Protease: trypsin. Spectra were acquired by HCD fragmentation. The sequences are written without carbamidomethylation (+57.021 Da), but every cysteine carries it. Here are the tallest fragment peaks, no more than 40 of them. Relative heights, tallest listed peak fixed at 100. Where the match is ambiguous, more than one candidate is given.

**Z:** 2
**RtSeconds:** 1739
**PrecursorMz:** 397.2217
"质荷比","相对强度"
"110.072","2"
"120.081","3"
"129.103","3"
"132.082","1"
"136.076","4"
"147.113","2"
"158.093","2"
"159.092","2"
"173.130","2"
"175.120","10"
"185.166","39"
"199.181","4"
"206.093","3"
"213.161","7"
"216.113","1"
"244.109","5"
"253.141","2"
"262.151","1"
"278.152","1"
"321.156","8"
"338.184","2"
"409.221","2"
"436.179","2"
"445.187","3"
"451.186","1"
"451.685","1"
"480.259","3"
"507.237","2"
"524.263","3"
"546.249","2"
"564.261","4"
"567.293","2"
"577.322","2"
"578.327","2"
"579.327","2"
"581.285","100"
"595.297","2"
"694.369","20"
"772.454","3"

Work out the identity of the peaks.
175.120: y1, 338.184: y2, 524.263: y3, 581.285: y4, 694.369: y5, 213.161: b2, 158.093: y1-NH3, 321.156: y2-NH3, 507.237: y3-NH3, 564.261: y4-NH3, 185.166: a2, 216.113: internal GW-CO, 244.109: internal GW, 136.076: imm(Y), 159.092: imm(W)

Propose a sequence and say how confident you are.
#1 VIGWYR (0.99)

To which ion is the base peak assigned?
The ion y4 gives the peak at m/z 581.285; it corresponds to the last 4 residues (GWYR), charge 1+.

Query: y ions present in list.
y1, y2, y3, y4 and y5.

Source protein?
BRISC complex subunit Abraxas 2 (ABRAXAS2, Q15018), residues 91 to 96.

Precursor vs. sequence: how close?
The calculated m/z equals 397.2214; accordingly, the error equals +0.7 ppm.